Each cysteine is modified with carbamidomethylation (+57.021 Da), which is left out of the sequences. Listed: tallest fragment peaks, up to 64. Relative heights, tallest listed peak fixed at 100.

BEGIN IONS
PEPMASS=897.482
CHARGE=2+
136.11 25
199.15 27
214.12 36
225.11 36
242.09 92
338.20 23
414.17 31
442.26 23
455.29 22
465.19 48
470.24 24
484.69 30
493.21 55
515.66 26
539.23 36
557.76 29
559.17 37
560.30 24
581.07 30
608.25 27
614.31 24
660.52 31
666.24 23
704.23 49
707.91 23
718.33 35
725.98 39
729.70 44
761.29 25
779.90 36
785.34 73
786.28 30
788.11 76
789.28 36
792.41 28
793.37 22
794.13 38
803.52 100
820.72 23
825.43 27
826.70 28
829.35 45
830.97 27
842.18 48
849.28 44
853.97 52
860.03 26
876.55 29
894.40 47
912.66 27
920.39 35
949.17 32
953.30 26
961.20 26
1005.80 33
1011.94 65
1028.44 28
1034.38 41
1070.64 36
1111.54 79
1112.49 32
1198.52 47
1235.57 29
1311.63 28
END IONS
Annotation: a2 (214.12); b2-17 (225.11); b2 (242.09); b3-17 (338.20); a4 (455.29); b4-18 (465.19); y4 (559.17); b6-17 (666.24); y6 (785.34); y6 isotope (786.28); y9 (1111.54); y9 isotope (1112.49); y10 (1198.52); b11 (1235.57); y11 (1311.63)
Sequences that fit:
* QIIQLSPTQPEHFQK (90%)
PTMs: none
Formula: C81H128N22O24
Bond coverage: 6 of 14
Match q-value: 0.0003
Protein match: Beta-ketoacyl synthase (Tery_3821, Q10Y09)
Protein positions: 1326-1340
Residues whose order the peaks leave open: Q1-I2, I3-Q4, P7-Q9, P10-E11, H12-K15

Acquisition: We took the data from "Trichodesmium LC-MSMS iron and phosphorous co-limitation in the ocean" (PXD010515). The sample under study is from Trichodesmium erythraeum IMS101. Experimental condition: strain: IMS101. Proteolytic enzyme: trypsin. Instrument of acquisition: Orbitrap Fusion. The fragment scans are low resolution (about ±0.5 m/z).